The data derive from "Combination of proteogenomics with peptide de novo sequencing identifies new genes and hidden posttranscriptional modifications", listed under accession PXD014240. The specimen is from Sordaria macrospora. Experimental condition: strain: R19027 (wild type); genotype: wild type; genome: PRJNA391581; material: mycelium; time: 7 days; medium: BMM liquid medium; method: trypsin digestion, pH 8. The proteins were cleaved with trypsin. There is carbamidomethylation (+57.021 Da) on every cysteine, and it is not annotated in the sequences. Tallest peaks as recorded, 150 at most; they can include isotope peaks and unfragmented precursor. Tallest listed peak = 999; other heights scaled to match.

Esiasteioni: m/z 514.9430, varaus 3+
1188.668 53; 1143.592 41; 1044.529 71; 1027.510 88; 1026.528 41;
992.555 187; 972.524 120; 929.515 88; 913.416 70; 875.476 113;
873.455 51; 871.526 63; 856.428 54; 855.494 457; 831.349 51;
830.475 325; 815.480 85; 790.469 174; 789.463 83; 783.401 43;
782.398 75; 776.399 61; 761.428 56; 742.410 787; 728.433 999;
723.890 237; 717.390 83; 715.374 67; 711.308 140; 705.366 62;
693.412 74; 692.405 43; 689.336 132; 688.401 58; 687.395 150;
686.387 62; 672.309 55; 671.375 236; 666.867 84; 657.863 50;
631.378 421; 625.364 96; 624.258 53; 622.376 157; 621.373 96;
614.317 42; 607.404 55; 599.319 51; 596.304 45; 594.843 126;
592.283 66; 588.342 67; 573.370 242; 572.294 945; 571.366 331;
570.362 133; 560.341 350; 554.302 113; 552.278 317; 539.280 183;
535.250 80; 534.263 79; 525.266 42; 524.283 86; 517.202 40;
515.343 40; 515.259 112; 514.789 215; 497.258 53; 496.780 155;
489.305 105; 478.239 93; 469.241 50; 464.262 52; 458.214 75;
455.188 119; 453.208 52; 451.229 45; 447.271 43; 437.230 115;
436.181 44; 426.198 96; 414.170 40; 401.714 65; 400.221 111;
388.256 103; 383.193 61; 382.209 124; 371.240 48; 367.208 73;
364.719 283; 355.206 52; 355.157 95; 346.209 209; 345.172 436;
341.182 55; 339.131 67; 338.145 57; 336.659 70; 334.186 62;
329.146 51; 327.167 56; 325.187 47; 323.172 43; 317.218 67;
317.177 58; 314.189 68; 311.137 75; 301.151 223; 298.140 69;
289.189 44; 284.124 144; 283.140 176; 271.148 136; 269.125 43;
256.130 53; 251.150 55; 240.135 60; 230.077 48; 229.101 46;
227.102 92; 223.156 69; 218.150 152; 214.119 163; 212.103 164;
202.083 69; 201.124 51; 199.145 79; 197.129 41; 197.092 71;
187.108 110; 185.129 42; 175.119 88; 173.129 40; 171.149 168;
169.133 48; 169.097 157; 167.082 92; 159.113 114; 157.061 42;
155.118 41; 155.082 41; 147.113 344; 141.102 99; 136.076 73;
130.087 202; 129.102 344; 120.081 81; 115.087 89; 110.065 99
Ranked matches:
- VNSVVDNSPAATAGLK	99%
Formula: C65H111N19O24
Calculated monoisotopic mass: 1541.8049 Da
Error: +1.4 ppm
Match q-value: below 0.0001
Source protein: Probable 26S proteasome regulatory subunit p27 (SMACR_04845, A0A8S8ZVB1)
Location: 141-156
Neutral mass: 1541.807 Da
Order taken from the database: V1-N2, N7-S8, G14-L15
Fragment matches: 728.433 y8 | 631.378 y7 | 560.341 y6 | 129.102 y1-H2O | 147.113 y1 | 364.719 y8^2+ | 301.151 b3 | 130.087 y1-NH3 | 283.140 b3-H2O | 214.119 b2 | 284.124 b3-NH3 | 382.209 b4-H2O | 159.113 y3^2+ | 400.221 b4 | 489.305 y5 | 388.256 y4 | 929.515 y10 | 1027.510 y11-NH3 | 1044.529 y11 | 197.092 b2-NH3 | 317.218 y3 | 383.193 b4-NH3 | 240.135 internal PAA | 327.167 internal SPAA | 341.182 internal PAAT | 256.130 internal SPA | 329.146 internal VDN | 469.241 internal PAATAG | 596.304 b6-H2O | 614.317 b6 | 1143.592 y12 | 1026.528 y11-H2O